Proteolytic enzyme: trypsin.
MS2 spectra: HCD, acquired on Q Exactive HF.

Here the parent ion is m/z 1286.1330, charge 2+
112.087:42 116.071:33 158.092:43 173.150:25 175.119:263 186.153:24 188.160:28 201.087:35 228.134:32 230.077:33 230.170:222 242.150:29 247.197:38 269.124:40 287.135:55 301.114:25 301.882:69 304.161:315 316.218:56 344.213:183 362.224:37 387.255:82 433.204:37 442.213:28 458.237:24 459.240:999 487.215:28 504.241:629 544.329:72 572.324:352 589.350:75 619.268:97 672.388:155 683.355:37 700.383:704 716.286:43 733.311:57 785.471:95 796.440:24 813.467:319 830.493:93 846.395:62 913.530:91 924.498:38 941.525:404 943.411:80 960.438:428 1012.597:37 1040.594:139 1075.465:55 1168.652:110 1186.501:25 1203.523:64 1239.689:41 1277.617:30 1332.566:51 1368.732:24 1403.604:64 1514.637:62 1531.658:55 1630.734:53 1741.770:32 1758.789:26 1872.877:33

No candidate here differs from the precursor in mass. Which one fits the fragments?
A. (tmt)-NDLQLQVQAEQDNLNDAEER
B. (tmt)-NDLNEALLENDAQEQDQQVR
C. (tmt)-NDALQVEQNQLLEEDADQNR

A: (tmt)-NDLQLQVQAEQDNLNDAEER.

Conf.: 99%
Assigned peaks: 175.119 y1 | 304.161 y2 | 433.204 y3 | 504.241 y4 | 619.268 y5 | 733.311 y6 | 846.395 y7 | 960.438 y8 | 1075.465 y9 | 1203.523 y10 | 1332.566 y11 | 1403.604 y12 | 1531.658 y13 | 1630.734 y14 | 1758.789 y15 | 344.213 b1 | 459.240 b2 | 572.324 b3 | 700.383 b4 | 813.467 b5 | 941.525 b6 | 1040.594 b7 | 1168.652 b8 | 1239.689 b9 | 1368.732 b10 | 158.092 y1-NH3 | 287.135 y2-NH3 | 487.215 y4-NH3 | 716.286 y6-NH3 | 943.411 y8-NH3 | 1186.501 y10-NH3 | 1514.637 y13-NH3 | 1741.770 y15-NH3 | 442.213 b2-NH3 | 683.355 b4-NH3 | 796.440 b5-NH3 | 924.498 b6-NH3 | 316.218 a1 | 544.329 a3 | 672.388 a4 | 785.471 a5 | 913.530 a6 | 1012.597 a7 | 1277.617 precursor-NH3 2+ | 201.087 AE internal | 228.134 QV internal | 230.077 DN internal | 242.150 LQ internal | 301.114 NDA internal | 112.087 immonium R-NH3 | 230.170 whole tag